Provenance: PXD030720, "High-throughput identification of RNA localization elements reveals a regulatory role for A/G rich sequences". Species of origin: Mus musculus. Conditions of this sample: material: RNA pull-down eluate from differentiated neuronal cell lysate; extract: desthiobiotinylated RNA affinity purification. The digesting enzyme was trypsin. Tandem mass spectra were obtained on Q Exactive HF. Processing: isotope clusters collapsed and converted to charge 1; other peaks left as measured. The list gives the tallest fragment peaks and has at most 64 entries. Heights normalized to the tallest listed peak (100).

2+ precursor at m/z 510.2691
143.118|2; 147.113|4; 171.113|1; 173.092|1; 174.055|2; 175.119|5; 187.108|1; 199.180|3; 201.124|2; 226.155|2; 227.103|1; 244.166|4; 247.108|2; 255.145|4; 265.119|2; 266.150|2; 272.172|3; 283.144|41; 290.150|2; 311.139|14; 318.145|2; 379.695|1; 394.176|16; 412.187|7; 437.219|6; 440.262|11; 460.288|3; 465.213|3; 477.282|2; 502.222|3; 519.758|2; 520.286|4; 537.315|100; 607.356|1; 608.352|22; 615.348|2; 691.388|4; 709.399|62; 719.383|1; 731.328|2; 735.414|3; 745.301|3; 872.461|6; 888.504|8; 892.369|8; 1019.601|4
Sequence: FYTAPPAPR, 99%
Modifications: none
Calculated mass: 1018.5236 Da
Matched intensity: 80%
Protein match: Endonuclease 8-like 1 (Neil1, Q8K4Q6)
Location: 101-109
Organism: Mus musculus
Order taken from the database: P6-A7
Fragment assignments:
173.09	internal TA
175.12	y1
247.11	internal YT-H2O
255.15	y2-NH3
265.12	internal YT
266.15	internal APP
272.17	y2
283.14	a2
311.14	b2
394.18	b3-H2O
412.19	b3
440.26	y4
465.21	b4-H2O
520.29	y5-NH3
537.32	y5
608.35	y6
691.39	y7-H2O
709.40	y7
872.46	y8